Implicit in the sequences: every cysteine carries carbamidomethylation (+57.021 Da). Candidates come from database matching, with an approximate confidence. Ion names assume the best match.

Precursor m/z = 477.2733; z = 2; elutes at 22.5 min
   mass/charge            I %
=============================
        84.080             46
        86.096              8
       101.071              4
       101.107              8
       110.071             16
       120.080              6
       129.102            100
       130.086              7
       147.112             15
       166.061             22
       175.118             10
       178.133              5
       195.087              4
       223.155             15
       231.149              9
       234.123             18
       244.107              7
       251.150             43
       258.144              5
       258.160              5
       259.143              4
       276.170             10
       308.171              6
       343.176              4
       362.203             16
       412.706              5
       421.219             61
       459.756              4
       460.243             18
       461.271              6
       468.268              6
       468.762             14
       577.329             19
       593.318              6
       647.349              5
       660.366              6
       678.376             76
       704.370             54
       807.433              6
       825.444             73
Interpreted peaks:
- y1, 175.118
- y5, 577.329
- y6, 678.376
- y7, 825.444
- b2, 276.170
- y6-H2O, 660.366
- y7-H2O, 807.433
- b2-H2O, 258.160
- b2-NH3, 259.143
- a1, 101.107
- precursor-H2O^2+, 468.268
- precursor-NH3^2+, 468.762
- immonium K-NH3, 84.080
- immonium L/I, 86.096
- immonium F, 120.080
Proposed peptide: KFTTSTLR
Confidence: firm
Elemental formula: C42H72N12O13
Calculated mass: 952.5342 Da
Mass error: -2.2 ppm
Intensity explained: 39%
Cleavages seen: 4 of 7
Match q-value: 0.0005

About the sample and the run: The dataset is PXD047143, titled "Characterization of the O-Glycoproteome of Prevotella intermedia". Material from Prevotella intermedia ATCC 25611 = DSM 20706 was analysed. Sample details: strain: ATCC 25611. Protein digestion was performed with trypsin. Data acquired on Orbitrap Fusion Lumos.